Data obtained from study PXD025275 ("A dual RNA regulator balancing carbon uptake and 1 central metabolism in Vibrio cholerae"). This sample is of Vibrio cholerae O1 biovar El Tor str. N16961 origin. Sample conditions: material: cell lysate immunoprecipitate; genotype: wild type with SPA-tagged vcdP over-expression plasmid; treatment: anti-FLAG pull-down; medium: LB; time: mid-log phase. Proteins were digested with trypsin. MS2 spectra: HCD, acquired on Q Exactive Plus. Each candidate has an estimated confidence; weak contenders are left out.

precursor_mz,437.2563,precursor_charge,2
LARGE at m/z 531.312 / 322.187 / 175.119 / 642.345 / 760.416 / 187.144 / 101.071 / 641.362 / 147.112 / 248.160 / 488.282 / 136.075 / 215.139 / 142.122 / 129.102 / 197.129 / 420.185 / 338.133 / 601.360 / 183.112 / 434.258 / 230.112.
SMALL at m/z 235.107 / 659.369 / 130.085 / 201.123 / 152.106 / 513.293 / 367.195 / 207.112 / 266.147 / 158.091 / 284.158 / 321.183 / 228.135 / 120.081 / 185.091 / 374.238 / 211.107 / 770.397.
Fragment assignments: y1 +K = 147.112; y2 +T = 248.160; y4 +SV = 434.258; y5 +P = 531.312; y6 +Q = 659.369; y7 +T = 760.416; b2 +LT = 215.139; y1-H2O = 129.102; y1-NH3 = 130.085; y6-H2O = 641.362; y6-NH3 = 642.345; y6-H2O²⁺ = 321.183; b2-H2O = 197.129; a2 = 187.144; VT-H2O internal = 183.112; PS internal = 185.091; VT internal = 201.123; TQ internal = 230.112; PSV-H2O internal = 266.147; PSV internal = 284.158; imm. Q = 101.071
Top hit: LTQPSVTK 99%
Modifications: none; Error: +1.5 ppm; Matched intensity: 60%; Cleavages seen: 6 of 7; Taxon: Vibrio cholerae; Residues the ladder does not order: S5-V6